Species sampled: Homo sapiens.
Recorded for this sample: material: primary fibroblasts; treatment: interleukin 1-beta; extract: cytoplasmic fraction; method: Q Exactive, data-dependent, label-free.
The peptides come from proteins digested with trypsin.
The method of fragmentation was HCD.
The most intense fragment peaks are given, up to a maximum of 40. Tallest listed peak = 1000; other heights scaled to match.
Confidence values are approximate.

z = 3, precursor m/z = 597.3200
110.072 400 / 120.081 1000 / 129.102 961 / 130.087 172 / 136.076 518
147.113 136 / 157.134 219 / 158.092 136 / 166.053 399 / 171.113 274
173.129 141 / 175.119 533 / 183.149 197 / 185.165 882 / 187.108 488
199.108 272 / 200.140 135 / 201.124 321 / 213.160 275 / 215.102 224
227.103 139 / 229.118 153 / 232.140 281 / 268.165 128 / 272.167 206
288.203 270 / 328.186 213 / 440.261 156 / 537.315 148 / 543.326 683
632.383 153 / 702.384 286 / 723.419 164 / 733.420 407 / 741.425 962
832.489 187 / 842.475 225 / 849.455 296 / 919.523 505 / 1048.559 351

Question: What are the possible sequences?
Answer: VLDVSDLESVTSKEIR
Confidence in the match: 0.90
Other contenders: none found

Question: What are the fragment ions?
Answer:
185.165	a2
175.119	y1
919.523	y8
733.420	y6
1048.559	y9
213.160	b2
288.203	y2
328.186	b3
832.489	y7
158.092	y1-NH3

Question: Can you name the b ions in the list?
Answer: b2 and b3.

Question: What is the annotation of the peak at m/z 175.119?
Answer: The peak at m/z 175.119 is y1: the last residue (R), charge 1+.

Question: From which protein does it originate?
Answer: Protein phosphatase Slingshot homolog 3 (SSH3, Q8TE77), residues 282 to 297.